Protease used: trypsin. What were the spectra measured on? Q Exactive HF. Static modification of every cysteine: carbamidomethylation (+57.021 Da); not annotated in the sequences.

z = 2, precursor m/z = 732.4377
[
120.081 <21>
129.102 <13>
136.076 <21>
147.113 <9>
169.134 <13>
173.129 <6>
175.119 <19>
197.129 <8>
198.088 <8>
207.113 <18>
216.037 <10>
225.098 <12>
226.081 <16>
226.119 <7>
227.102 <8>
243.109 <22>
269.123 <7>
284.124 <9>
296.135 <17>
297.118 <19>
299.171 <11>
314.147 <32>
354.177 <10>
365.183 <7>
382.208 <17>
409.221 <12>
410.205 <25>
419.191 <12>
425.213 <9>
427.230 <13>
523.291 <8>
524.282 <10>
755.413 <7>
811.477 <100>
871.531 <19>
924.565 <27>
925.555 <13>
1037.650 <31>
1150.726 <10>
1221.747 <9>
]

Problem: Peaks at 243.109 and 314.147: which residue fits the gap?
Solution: With a residue mass of 71.037, alanine (A) matches the gap of 71.038.

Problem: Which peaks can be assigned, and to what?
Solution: 175.119 [y1], 811.477 [y7], 924.565 [y8], 1037.650 [y9], 1150.726 [y10], 1221.747 [y11], 243.109 [b2], 314.147 [b3], 427.230 [b4], 225.098 [b2-H2O], 226.081 [b2-NH3], 296.135 [b3-H2O], 297.118 [b3-NH3], 409.221 [b4-H2O], 410.205 [b4-NH3], 523.291 [b5-NH3], 226.119 [PQ internal], 299.171 [NAI internal], 354.177 [PQQ internal], 425.213 [PQQA internal], 524.282 [PQQAV internal]

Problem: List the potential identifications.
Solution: QNAILIPQQAVIR
ID confidence: very high

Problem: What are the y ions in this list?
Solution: y1, y7, y8, y9, y10 and y11.

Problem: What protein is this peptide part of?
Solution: Multidrug efflux protein (acrA, B4EU70, Proteus mirabilis), residues 303 to 315.

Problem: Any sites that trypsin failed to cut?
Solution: No missed cleavages.